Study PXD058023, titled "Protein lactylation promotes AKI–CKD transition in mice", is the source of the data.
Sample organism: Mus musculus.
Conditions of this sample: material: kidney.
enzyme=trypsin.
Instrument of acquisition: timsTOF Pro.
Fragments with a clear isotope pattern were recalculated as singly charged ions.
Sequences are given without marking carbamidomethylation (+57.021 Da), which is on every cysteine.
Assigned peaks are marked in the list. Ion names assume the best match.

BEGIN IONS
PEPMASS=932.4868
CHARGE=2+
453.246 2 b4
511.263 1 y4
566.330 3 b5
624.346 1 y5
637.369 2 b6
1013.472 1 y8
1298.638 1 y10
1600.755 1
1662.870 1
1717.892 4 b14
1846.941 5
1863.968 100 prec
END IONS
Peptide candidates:
1. TTHLIAK[+86.0368]EEMIHNLQ, probability 40%